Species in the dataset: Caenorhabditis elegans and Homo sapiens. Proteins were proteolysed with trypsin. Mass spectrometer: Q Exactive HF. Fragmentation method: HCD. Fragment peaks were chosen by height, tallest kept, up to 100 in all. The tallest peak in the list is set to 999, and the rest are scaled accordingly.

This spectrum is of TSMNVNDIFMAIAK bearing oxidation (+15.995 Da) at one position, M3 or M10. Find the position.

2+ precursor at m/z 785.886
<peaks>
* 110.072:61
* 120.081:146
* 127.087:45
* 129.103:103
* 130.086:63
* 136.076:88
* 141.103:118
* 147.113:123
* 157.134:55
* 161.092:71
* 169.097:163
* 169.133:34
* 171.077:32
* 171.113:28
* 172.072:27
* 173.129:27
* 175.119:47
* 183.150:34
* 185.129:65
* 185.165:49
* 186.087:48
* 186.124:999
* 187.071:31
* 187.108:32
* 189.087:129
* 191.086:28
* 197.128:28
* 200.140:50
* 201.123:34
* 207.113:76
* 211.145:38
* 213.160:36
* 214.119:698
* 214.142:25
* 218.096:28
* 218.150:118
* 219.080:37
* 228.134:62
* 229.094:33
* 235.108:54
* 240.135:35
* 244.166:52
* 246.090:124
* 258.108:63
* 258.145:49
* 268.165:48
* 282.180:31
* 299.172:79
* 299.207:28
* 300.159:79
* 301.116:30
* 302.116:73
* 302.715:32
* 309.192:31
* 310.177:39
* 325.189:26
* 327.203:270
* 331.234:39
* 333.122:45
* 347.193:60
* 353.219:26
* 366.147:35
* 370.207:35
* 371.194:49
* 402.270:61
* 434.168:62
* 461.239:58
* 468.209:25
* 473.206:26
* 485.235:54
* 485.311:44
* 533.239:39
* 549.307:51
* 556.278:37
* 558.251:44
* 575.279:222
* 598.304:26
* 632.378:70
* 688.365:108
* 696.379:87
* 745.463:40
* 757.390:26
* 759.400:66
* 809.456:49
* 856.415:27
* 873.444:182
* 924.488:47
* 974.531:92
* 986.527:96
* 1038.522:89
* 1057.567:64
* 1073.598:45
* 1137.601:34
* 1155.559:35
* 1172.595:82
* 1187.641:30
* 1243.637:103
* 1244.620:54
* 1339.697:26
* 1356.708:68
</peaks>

M10 fits b4 at 434.168, y6 at 696.379 and y9 at 1038.522; the alternative, M3, fails to. Localized to M10: TSMNVNDIFM(ox)AIAK.

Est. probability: 99%
Fragment matches: {"imm F": 120.081, "y1-H2O": 129.103, "y1-NH3": 130.086, "y1": 147.113, "a2": 161.092, "b2-H2O": 171.077, "b2": 189.087, "y2-H2O": 200.140, "y2-NH3": 201.123, "y2": 218.150, "b3-H2O": 302.116, "y3": 331.234, "y4": 402.270, "b4": 434.168, "y5-CH4SO": 485.311, "b5": 533.239, "y5": 549.307, "y6-CH4SO": 632.378, "y6": 696.379, "y7-CH4SO": 745.463, "y7": 809.456, "y8": 924.488, "y9-CH4SO": 974.531, "y9": 1038.522, "y10-CH4SO": 1073.598, "y10": 1137.601, "y11-CH4SO": 1187.641}